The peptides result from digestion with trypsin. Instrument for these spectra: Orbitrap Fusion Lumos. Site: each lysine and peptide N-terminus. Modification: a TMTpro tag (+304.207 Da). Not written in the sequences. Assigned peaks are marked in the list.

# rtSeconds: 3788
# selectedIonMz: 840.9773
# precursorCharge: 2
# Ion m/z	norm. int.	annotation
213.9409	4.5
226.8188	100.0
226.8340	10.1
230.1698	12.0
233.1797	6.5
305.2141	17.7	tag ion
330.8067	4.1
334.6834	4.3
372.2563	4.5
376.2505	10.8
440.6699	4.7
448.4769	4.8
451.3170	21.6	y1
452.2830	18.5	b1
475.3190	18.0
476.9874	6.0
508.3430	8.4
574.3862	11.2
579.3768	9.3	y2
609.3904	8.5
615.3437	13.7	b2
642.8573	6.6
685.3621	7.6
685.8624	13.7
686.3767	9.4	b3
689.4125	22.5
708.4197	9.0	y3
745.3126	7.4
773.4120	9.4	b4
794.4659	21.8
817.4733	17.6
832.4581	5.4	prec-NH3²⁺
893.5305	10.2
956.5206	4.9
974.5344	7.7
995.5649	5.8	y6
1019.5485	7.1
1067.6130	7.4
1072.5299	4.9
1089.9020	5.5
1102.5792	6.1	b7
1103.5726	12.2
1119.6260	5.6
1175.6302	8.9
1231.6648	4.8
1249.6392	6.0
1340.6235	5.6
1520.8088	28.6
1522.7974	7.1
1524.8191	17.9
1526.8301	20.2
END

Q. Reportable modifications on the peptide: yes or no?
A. No, nothing to report.

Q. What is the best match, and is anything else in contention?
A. FYASSIEQK (prob. 99%)

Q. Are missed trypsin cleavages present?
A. There are none.

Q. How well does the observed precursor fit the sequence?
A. We calculate m/z 840.9763, so the error is +1.2 ppm.

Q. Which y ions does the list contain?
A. y1, y2, y3 and y6.